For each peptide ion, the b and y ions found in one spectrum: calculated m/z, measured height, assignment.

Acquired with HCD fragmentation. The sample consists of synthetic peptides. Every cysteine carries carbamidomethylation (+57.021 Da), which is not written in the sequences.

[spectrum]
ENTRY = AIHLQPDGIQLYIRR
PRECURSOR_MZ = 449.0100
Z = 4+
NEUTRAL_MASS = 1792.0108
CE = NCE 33
166.114;1(y(2)^2) 175.119;193(y(1)) 185.128;19(b(2)) 218.139;6(b(4)^2) 222.656;8(y(3)^2) 282.169;25(b(5)^2)
322.187;417(b(3)) 330.695;8(b(6)^2) 331.220;9(y(2)) 360.729;114(y(5)^2) 410.903;164(y(10)^3) 424.759;511(y(6)^2)
435.271;184(b(4)) 444.304;23(y(3)) 481.301;75(y(7)^2) 509.811;1000(y(8)^2) 536.970;16(y(13)^3) 563.330;191(b(5))
567.325;524(y(9)^2) 615.851;384(y(10)^2) 679.881;14(y(11)^2) 720.452;24(y(5)) 736.423;23(y(12)^2) 775.410;4(b(7))
848.510;15(y(6))

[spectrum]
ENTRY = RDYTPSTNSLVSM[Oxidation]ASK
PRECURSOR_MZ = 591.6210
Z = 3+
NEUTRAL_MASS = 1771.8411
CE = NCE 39
147.113;219(y(1)) 234.145;214(y(2)) 272.135;116(b(2)) 305.182;156(y(3)) 435.199;171(b(3)) 452.217;82(y(4))
511.731;47(b(9)^2) 527.266;16(y(10)^2) 536.246;1000(b(4)) 539.249;484(y(5)) 638.318;474(y(6)) 720.331;277(b(6))
751.402;93(y(7)) 821.379;243(b(7)) 838.434;129(y(8)) 935.422;136(b(8)) 952.477;38(y(9)) 1022.454;107(b(9))
1135.538;21(b(10))

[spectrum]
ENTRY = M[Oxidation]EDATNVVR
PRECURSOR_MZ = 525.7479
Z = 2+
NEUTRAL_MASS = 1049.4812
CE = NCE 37
175.119;611(y(1)) 244.153;3(y(4)^2) 274.187;324(y(2)) 277.085;245(b(2)) 294.677;9(y(5)^2) 330.195;4(y(6)^2)
373.256;242(y(3)) 392.112;230(b(3)) 463.149;35(b(4)) 487.299;522(y(4)) 564.197;5(b(5)) 588.346;683(y(5))
659.383;990(y(6)) 774.410;1000(y(7)) 777.308;5(b(7)) 903.453;273(y(8))

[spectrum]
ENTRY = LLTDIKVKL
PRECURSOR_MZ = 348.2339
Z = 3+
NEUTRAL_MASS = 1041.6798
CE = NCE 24
132.102;162(y(1)) 227.175;198(b(2)) 260.197;80(y(2)) 300.726;515(y(5)^2) 358.239;66(y(6)^2) 359.265;120(y(3))
408.763;1000(y(7)^2) 443.250;77(b(4)) 456.300;168(b(8)^2) 465.305;843(y(8)^2) 487.360;206(y(4)) 600.444;154(y(5))
715.471;256(y(6)) 816.519;260(y(7))

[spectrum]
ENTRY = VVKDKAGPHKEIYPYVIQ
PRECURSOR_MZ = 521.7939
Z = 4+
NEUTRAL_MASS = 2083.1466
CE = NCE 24
147.076;750(y(1)) 199.144;29(b(2)) 260.160;145(y(2)) 327.239;3(b(3)) 442.266;9(b(4)) 466.769;4(b(9)^2)
489.277;22(b(13)^3) 521.628;75(b(14)^3) 522.292;73(y(4)) 570.361;3(b(5)) 575.982;314(b(15)^3) 595.338;4(b(11)^2)
609.005;1000(b(16)^3) 619.345;12(y(5)) 641.398;6(b(6)) 646.700;164(b(17)^3) 651.880;8(b(12)^2) 698.420;5(b(7))
733.412;53(b(13)^2) 781.938;11(b(14)^2) 863.470;185(b(15)^2) 913.004;444(b(16)^2) 1465.816;4(b(13))

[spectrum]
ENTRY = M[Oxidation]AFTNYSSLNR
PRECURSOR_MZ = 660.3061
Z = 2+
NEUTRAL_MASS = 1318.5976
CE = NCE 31
175.119;103(y(1)) 219.080;558(b(2)) 289.162;87(y(2)) 366.148;477(b(3)) 402.246;58(y(3)) 427.212;10(y(7)^2)
467.196;50(b(4)) 477.736;8(y(8)^2) 489.278;194(y(4)) 551.270;10(y(9)^2) 576.310;545(y(5)) 581.239;18(b(5))
739.373;427(y(6)) 744.302;26(b(6)) 831.334;6(b(7)) 853.416;540(y(7)) 954.464;1000(y(8)) 1101.532;620(y(9))
1172.569;124(y(10))

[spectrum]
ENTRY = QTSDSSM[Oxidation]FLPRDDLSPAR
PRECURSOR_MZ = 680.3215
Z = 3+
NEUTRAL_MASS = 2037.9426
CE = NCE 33
175.119;413(y(1)) 230.114;88(b(2)) 343.209;81(y(3)) 430.241;80(y(4)) 513.770;1000(y(9)^2) 543.325;434(y(5))
570.312;446(y(10)^2) 643.846;491(y(11)^2) 658.352;184(y(6)) 717.364;175(y(12)^2) 760.880;318(y(13)^2) 773.379;143(y(7))
804.396;501(y(14)^2) 861.909;215(y(15)^2) 905.425;516(y(16)^2) 955.949;98(y(17)^2)

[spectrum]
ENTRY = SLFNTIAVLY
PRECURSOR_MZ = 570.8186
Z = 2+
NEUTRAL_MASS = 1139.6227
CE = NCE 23
182.081;1000(y(1)) 201.123;100(b(2)) 295.165;684(y(2)) 394.234;34(y(3)) 465.271;77(y(4)) 676.366;85(b(6))
747.404;159(b(7)) 846.472;423(b(8)) 959.556;180(b(9))

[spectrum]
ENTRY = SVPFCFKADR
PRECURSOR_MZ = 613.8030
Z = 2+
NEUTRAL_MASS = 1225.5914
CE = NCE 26
175.119;45(y(1)) 187.108;47(b(2)) 284.160;20(b(3)) 361.183;13(y(3)) 398.692;7(y(6)^2) 472.226;10(y(7)^2)
520.753;1000(y(8)^2) 570.287;11(y(9)^2) 636.346;32(y(5)) 796.377;46(y(6)) 943.445;40(y(7)) 1040.498;172(y(8))

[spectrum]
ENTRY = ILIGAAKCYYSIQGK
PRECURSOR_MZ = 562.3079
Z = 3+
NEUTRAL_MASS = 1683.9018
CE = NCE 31
147.113;304(y(1)) 204.134;201(y(2)) 227.175;603(b(2)) 332.193;151(y(3)) 340.259;18(b(3)) 445.277;56(y(4))
532.309;179(y(5)) 573.784;121(y(9)^2) 609.303;96(y(10)^2) 644.821;83(y(11)^2) 673.332;729(y(12)^2) 677.365;36(b(12)^2)
695.372;143(y(6)) 729.874;1000(y(13)^2) 786.416;264(y(14)^2) 858.436;106(y(7)) 1018.466;212(y(8)) 1146.561;69(y(9))
1217.598;25(y(10))

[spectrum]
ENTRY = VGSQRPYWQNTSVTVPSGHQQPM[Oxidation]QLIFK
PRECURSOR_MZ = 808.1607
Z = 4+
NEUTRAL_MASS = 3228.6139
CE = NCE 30
147.113;104(y(1)) 157.097;97(b(2)) 244.129;30(b(3)) 294.181;238(y(2)) 372.188;32(b(4)) 407.265;53(y(3))
487.746;48(b(8)^2) 509.598;53(y(13)^3) 528.289;190(b(5)) 551.775;228(b(9)^2) 608.797;145(b(10)^2) 643.340;52(y(10)^2)
659.320;154(b(11)^2) 702.836;51(b(12)^2) 715.366;78(y(12)^2) 737.363;41(b(20)^3) 752.371;58(b(13)^2) 763.893;1000(y(13)^2)
788.405;185(b(7)) 813.427;79(y(14)^2) 863.951;370(y(15)^2) 892.496;162(y(7)) 913.485;137(y(16)^2) 957.001;222(y(17)^2)
974.484;228(b(8)) 1007.525;79(y(18)^2) 1020.555;46(y(8)) 1064.546;81(y(19)^2) 1102.543;162(b(9)) 1216.586;87(b(10))
1526.778;128(y(13))

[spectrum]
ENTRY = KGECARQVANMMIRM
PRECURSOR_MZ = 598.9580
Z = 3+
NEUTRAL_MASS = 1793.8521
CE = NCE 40
150.058;230(y(1)) 186.124;89(b(2)) 306.159;114(y(2)) 315.166;47(b(3)) 351.671;42(b(6)^2) 415.701;36(b(7)^2)
419.243;152(y(3)) 465.235;73(b(8)^2) 550.284;221(y(4)) 557.775;90(b(10)^2) 625.320;44(y(10)^2) 660.839;101(y(11)^2)
681.324;141(y(5)) 740.854;252(y(12)^2) 795.367;214(y(6)) 805.375;176(y(13)^2) 833.886;1000(y(14)^2) 866.405;267(y(7))
965.473;115(y(8)) 1093.531;116(y(9))

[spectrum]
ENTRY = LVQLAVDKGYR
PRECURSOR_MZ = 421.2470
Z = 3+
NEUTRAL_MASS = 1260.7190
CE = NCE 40
175.119;492(y(1)) 213.160;134(b(2)) 262.153;78(y(4)^2) 319.666;70(y(5)^2) 338.182;83(y(2)) 341.218;57(b(3))
369.201;102(y(6)^2) 395.204;460(y(3)) 404.719;122(y(7)^2) 461.261;37(y(8)^2) 523.299;1000(y(4)) 638.326;563(y(5))
737.394;292(y(6)) 808.431;675(y(7)) 921.515;216(y(8))